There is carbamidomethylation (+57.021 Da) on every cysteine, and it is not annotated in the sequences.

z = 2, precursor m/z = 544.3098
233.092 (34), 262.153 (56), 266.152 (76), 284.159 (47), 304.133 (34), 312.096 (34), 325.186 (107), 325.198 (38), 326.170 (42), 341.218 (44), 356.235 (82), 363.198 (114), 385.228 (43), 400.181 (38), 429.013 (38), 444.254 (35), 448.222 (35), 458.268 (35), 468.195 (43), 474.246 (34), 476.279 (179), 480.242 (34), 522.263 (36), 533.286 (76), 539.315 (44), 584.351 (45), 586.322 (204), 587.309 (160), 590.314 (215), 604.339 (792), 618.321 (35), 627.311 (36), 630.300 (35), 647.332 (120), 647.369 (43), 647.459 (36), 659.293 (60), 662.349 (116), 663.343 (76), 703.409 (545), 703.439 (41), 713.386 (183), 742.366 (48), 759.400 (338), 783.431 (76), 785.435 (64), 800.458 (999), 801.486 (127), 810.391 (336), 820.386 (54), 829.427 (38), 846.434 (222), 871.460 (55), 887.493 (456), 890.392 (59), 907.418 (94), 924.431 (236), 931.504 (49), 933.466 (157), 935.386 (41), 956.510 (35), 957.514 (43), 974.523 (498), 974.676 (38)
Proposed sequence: LSSPVQITSR (confidence 0.99)
PTMs: none
Elemental formula: C46H82N14O16
Calculated monoisotopic mass: 1086.6033 Da
Mass error: +1.6 ppm
Matched intensity: 55%
Backbone bonds with an ion: 8 of 9
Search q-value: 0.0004
Observed mass: 1086.605 Da
Order not shown by the fragments: S9-R10
Peaks accounted for: y2+ 262.153, int. SPV-H2O 266.152, int. SPV 284.159, int. PVQ 325.186, int. VQI 341.218, y3+ 363.198, y8++ 444.254, y4-H2O+ 458.268, y4+ 476.279, int. PVQIT 539.315, y5-H2O+ 586.322, y5-NH3+ 587.309, y5+ 604.339, y6+ 703.409, y7-NH3+ 783.431, y7+ 800.458, y8+ 887.493, y9-H2O+ 956.510, y9+ 974.523

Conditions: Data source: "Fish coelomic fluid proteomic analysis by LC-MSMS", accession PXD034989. The sample was digested using trypsin. Data were collected on timsTOF Pro.